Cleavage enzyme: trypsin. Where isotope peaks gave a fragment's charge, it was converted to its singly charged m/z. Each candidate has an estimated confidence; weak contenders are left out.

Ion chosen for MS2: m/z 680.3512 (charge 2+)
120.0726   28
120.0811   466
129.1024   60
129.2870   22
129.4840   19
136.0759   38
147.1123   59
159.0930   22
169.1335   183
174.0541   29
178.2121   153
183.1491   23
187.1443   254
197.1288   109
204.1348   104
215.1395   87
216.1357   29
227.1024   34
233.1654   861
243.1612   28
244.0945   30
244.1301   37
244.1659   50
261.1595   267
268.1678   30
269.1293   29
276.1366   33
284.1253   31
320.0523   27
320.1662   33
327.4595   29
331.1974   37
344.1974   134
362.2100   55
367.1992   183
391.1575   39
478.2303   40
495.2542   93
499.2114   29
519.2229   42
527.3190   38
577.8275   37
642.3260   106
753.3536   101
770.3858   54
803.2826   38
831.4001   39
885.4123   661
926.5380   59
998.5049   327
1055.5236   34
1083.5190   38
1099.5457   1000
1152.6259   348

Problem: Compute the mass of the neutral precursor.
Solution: Applying (m/z − 1.00728) × 2 yields 1358.688 Da.

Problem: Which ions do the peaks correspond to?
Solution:
ion	m/z
y1+	147.1123
y2+	204.1348
y3+	367.1992
y4+	495.2542
y5+	642.3260
y6+	770.3858
y7+	885.4123
y8+	998.5049
y9+	1099.5457
b2+	261.1595
b3+	362.2100
y1-H2O+	129.1024
y4-NH3+	478.2303
y6-NH3+	753.3536
b3-H2O+	344.1974
a2+	233.1654
internal IT-CO	187.1443
internal IT-H2O	197.1288
internal IT	215.1395
internal DQ	244.0945
internal QF	276.1366
internal DQFQ	519.2229
immonium F	120.0811
immonium Y	136.0759

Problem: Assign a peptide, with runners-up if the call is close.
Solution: FITIDQFQYGK 99%

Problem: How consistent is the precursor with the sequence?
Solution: The mass error is +0.6 ppm, as the calculated m/z is 680.3508.

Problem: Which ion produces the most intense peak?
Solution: Peak at m/z 1099.5457, assigned y9+: the last 9 residues (TIDQFQYGK), charge 1+.